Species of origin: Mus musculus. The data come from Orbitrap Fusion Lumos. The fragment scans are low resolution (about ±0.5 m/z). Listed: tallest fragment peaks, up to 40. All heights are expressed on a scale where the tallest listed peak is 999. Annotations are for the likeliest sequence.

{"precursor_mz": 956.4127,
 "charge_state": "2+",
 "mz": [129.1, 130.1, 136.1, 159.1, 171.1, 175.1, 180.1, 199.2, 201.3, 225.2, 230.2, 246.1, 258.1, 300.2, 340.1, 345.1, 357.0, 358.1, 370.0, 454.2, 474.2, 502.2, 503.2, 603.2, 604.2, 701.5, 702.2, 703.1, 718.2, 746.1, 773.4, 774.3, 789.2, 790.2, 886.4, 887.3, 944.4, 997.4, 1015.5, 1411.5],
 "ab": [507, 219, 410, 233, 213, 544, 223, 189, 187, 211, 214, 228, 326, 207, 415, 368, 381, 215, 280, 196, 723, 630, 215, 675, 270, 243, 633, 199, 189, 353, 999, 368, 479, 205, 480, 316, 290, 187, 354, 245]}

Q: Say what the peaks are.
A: 175.1 y1, 345.1 y3, 474.2 y4, 603.2 y5, 604.2 y5 M+1, 702.2 y6, 703.1 y6 M+1, 773.4 y7, 774.3 y7 M+1, 886.4 y8, 887.3 y8 M+1, 997.4 y9-H2O, 1015.5 y9

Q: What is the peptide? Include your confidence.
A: HS(ph)MNPFCEIAVEEAVR
Certainty: 99%

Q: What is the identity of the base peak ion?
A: The signal at m/z 773.4 is annotated y7: the last 7 residues (AVEEAVR), charge 1+.

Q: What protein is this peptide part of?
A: Electron transfer flavoprotein subunit beta (Etfb, Q9DCW4), residues 36 to 51.

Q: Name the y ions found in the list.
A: y1, y3, y4, y5, y6, y7, y8 and y9.

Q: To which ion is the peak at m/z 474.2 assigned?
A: That's y4 at m/z 474.2, in other words the last 4 residues (EAVR), charge 1+.